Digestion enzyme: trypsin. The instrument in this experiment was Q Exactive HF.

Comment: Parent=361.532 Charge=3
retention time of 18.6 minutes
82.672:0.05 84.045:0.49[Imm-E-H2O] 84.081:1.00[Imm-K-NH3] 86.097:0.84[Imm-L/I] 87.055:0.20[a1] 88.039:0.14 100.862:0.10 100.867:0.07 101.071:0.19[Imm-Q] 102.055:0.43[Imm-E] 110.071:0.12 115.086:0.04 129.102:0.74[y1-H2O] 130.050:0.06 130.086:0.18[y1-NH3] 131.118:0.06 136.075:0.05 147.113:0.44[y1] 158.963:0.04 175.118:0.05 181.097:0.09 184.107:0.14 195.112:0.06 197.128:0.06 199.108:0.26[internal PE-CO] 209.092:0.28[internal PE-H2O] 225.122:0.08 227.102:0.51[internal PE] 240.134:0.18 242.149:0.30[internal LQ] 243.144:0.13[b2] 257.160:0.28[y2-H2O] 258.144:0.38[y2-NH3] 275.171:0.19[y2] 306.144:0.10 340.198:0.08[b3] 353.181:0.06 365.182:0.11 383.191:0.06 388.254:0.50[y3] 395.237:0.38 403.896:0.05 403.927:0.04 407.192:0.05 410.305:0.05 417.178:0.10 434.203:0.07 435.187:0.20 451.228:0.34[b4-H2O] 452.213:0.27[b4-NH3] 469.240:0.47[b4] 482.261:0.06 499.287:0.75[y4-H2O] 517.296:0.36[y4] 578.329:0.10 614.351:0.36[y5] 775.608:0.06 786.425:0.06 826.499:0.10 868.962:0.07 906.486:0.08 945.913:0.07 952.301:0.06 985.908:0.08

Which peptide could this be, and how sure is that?
- NKPEPELQK (confidence 99%)

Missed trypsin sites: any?
No site was missed.